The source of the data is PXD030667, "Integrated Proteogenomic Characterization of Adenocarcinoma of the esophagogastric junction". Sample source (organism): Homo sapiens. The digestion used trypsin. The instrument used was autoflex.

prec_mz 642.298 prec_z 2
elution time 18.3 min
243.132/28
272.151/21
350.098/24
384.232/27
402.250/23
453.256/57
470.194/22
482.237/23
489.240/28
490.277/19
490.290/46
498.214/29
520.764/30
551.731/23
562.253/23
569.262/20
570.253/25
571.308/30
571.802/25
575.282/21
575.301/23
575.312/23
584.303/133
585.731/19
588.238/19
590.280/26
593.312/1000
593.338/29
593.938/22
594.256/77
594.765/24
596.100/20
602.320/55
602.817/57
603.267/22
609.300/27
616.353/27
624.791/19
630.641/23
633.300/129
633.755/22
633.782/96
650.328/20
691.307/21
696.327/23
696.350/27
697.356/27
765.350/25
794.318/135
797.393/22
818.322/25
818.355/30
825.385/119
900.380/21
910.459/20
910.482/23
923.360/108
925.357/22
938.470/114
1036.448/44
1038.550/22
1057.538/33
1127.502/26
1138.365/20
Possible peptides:
* RNLS(+79.97)NEELTK [secure]
Measured neutral mass: 1282.581 Da
Specificity: one end was not made by the enzyme
Matched peaks: 593.31 precursor-H3PO4²⁺ | 794.32 b6 | 633.30 precursor-H2O²⁺ | 825.39 b7-H3PO4 | 938.47 b8-H3PO4 | 923.36 b7 | 633.78 precursor-NH3²⁺ | 453.26 b4-H3PO4 | 490.29 y4 | 1036.45 b8 | 243.13 int EL | 384.23 b3 | 696.35 b6-H3PO4 | 1127.50 y9 | 900.38 y7